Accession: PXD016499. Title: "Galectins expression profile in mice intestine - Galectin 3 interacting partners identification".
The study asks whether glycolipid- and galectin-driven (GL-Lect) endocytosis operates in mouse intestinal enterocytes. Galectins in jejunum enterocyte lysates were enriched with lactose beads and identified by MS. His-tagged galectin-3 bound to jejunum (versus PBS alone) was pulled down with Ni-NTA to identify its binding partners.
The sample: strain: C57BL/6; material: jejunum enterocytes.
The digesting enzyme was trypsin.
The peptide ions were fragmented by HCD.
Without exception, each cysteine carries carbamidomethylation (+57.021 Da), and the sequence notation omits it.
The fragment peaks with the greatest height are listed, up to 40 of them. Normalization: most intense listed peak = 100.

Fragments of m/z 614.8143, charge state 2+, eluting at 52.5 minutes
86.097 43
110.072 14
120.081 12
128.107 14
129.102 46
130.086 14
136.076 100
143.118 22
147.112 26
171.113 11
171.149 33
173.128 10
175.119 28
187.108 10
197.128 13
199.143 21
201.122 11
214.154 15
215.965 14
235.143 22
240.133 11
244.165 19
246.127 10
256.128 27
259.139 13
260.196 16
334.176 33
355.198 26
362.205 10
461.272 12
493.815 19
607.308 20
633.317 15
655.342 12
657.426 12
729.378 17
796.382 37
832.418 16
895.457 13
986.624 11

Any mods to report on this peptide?
No modifications to list.

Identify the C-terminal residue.
Residue: lysine (K).

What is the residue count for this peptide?
Length: 12 residues.

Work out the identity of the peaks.
86.10 is immonium L/I, 129.10 is y1-H2O, 130.09 is y1-NH3, 136.08 is immonium Y, 143.12 is a2, 147.11 is y1, 171.11 is b2, 187.11 is y2-NH3, 334.18 is b3, 362.21 is y4, 461.27 is y5, 633.32 is y7, 796.38 is y8, 895.46 is y9

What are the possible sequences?
#1 GLYVYGDVGTGK | 99%

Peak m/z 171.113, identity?
m/z 171.113 is assigned as b2, that is, the first 2 residues (GL), charge 1+.

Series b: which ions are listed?
b2 and b3.

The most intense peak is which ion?
The peak at m/z 136.076 belongs to immonium Y, i.e. the immonium ion of tyrosine.

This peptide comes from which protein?
AFG1-like ATPase (Afg1l, Q3V384), residues 131 to 142.